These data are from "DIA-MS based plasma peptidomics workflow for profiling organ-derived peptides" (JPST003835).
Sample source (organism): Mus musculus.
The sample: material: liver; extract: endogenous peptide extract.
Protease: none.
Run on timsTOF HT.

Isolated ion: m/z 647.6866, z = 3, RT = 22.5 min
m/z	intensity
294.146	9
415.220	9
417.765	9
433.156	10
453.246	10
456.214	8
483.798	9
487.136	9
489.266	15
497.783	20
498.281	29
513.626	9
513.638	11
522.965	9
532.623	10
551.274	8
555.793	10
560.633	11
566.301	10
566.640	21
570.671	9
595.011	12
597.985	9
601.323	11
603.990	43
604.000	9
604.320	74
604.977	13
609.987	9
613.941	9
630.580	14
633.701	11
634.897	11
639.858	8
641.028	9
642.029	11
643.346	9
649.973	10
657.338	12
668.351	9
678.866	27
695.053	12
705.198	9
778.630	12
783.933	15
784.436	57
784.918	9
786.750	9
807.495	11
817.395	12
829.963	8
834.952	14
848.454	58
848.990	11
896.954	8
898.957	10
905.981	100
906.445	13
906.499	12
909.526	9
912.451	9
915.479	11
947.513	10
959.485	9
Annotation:
b7^2+: 497.78
b10^2+: 678.87
b12^2+: 783.93
b13^2+: 848.45
b7-NH3^2+: 489.27
b14-NH3^2+: 896.95
Peptide call: KKKYPYWPHQPIENL
Confidence: probable
Monoisotopic mass: 1940.0309 Da
Explained intensity: 15%
Cleavages seen: 4 of 14
Precursor neutral mass: 1940.038 Da